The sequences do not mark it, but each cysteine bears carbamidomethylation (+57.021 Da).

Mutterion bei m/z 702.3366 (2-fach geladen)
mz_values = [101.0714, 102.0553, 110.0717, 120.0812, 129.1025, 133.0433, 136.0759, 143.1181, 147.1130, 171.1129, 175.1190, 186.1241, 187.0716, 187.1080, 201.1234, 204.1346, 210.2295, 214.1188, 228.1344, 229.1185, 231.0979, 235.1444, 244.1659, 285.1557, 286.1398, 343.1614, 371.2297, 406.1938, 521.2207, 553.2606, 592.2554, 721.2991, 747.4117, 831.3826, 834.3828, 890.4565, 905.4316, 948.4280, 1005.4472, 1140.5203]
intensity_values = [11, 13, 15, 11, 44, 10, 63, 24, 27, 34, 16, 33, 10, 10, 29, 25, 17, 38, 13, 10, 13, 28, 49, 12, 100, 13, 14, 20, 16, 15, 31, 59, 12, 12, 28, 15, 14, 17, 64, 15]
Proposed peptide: LGDLGNIEADSDGK (high)
Formula: C57H94N16O25
Theoretical neutral mass: 1402.6576 Da
Precursor error: +0.7 ppm
Matched intensity: 65%
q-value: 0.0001
Source protein: Superoxide dismutase [Cu-Zn] (LOC116305290, A0A6P8IZ04)
Specificity: one end was not made by the enzyme
Order not fixed by the main ion series: L1-G2, S11-D12
Fragment matches: E immonium = 102.0553, y1-H2O+ = 129.1025, a2+ = 143.1181, y1+ = 147.1130, b2+ = 171.1129, y2-H2O+ = 186.1241, internal AD = 187.0716, y2-NH3+ = 187.1080, internal DL-CO = 201.1234, y2+ = 204.1346, internal NI = 228.1344, internal DL = 229.1185, internal LGN = 285.1557, b3+ = 286.1398, internal GDLG = 343.1614, y4+ = 406.1938, y5+ = 521.2207, b6-NH3+ = 553.2606, y6+ = 592.2554, y7+ = 721.2991, y8+ = 834.3828, y9+ = 948.4280, y10+ = 1005.4472

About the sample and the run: Species: Actinia fragacea. Proteolytic enzyme: trypsin. These are HCD spectra acquired on Q Exactive HF.